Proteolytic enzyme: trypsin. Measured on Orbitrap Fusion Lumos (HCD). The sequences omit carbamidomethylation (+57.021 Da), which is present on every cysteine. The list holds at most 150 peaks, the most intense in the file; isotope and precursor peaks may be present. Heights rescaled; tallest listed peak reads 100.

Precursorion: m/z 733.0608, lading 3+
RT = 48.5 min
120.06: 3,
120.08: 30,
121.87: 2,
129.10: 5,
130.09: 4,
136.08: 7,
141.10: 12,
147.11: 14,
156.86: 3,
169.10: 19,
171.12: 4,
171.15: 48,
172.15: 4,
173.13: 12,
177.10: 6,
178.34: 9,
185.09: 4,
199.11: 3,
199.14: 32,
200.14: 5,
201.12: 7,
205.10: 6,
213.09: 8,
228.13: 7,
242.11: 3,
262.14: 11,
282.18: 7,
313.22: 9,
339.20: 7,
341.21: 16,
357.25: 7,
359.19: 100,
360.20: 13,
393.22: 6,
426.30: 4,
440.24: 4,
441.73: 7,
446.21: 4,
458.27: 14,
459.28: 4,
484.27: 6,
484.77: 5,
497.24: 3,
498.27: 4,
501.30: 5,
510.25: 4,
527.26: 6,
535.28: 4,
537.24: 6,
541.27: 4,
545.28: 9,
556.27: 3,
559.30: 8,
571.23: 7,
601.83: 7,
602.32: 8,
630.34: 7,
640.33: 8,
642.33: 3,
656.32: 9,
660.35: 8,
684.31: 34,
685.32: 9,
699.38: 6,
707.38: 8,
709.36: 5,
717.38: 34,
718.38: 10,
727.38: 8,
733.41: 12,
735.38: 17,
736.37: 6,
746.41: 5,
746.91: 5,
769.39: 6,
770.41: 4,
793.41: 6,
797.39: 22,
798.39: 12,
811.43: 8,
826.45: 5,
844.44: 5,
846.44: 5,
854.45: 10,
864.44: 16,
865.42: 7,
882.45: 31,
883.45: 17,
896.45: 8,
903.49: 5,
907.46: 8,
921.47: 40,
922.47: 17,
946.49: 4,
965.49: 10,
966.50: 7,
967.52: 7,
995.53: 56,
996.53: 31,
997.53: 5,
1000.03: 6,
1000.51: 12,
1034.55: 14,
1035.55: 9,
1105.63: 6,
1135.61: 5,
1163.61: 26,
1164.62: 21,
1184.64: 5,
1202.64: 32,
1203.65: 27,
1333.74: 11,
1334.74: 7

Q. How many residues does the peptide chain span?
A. It has 21 residues.

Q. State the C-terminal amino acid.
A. Lysine, symbol K.

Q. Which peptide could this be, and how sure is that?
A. VVLNDGHFIPALGFGTTVPDK
Confidence in the match: almost certain
Next best: none

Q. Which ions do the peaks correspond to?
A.
- 120.08: imm(F)
- 129.10: y1-H2O
- 130.09: y1-NH3
- 141.10: PA-CO internal
- 147.11: y1
- 169.10: PA internal
- 171.15: a2
- 172.15: a2 13C
- 173.13: TV-CO internal
- 177.10: GF-CO internal
- 185.09: PD-CO internal
- 199.14: b2
- 201.12: TV internal
- 205.10: GF internal
- 213.09: PD internal
- 228.13: LN internal
- 262.14: y2
- 282.18: IPA internal
- 339.20: PALG internal
- 359.19: y3
- 360.20: y3 13C
- 441.73: b8++
- 458.27: y4
- 459.28: y4 13C
- 498.27: b9++
- 559.30: y5
- 601.83: y12++
- 630.34: b12-NH3++
- 660.35: y6
- 699.38: y7-H2O
- 707.38: a7
- 717.38: y7
- 727.38: p-NH3+++
- 735.38: b7
- 811.43: b16-NH3++
- 846.44: y8-H2O
- 864.44: y8
- 865.42: b8-NH3
- 882.45: b8
- 883.45: b8 13C
- 921.47: y9
- 922.47: y9 13C
- 995.53: b9
- 996.53: b9 13C
- 997.53: b9 13C2
- 1000.03: y19++
- 1034.55: y10
- 1035.55: y10 13C
- 1163.61: b11
- 1164.62: b11 13C
- 1184.64: y12-H2O
- 1202.64: y12
- 1203.65: y12 13C
- 1333.74: b13
- 1334.74: b13 13C

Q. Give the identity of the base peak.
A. The identity of the m/z 359.19 peak is y3: the last 3 residues (PDK), charge 1+.

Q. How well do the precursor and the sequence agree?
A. That is an error of +1.2 ppm, since the calculated m/z is 733.0599.

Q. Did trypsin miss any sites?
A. None.